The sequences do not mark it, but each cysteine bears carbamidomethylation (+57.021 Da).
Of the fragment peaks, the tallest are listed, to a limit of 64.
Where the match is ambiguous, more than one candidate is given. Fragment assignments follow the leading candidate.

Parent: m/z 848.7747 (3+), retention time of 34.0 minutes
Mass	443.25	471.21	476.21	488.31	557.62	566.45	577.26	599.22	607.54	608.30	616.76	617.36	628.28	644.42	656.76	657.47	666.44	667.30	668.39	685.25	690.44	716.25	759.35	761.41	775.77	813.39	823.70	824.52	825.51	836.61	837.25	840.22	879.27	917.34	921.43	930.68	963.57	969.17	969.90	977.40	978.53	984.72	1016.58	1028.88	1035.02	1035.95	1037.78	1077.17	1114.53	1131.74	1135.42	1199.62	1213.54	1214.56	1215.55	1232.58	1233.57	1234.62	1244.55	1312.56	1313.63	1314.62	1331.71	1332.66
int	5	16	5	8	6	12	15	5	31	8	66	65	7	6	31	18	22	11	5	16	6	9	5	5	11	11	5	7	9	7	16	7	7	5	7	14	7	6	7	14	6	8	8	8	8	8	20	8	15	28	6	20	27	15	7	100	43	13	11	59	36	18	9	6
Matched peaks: 1232.58 is y12 | 616.76 is y12 2+ | 1312.56 is b13 | 1233.57 is y12 M+1 | 1313.63 is b13 M+1 | 656.76 is b13 2+ | 607.54 is b12 2+ | 1213.54 is b12 | 666.44 is y13 2+ | 1037.78 is y21 2+ | 1199.62 is b24 2+ | 471.21 is b4 | 685.25 is b6 | 1214.56 is b12 M+1 | 577.26 is y5 | 1114.53 is b11 | 930.68 is y19 2+ | 977.40 is y9 | 813.39 is b8 | 1331.71 is y13 | 716.25 is y14 2+ | 984.72 is b20 2+ | 1035.02 is b21 2+ | 921.43 is y19-H2O 2+ | 690.44 is y6 | 1135.42 is y11 | 1332.66 is y13 M+1 | 978.53 is y9 M+1 | 476.21 is y4 | 761.41 is y7
Rank 1: DQNITLGASDVVVPSADTALTTEVK (prob. 0.99)
Modifications: none
Formula: C108H182N28O42
Theoretical neutral mass: 2543.2966 Da
Matched intensity: 64%
Bond coverage: 13 of 24
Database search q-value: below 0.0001
Neutral mass: 2543.302 Da

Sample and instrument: Material from Eubacterium limosum was analysed. Sample details: strain: ATCC 8486; genome: CP019962.1; material: cells; treatment: gamma-butyrobetaine as growth substrate; dose: 50 mM; medium: defined anaerobic low salt medium. Protease: trypsin. The peptides were measured on Orbitrap Fusion. Fragments were measured at unit resolution, so match them within 0.5 m/z.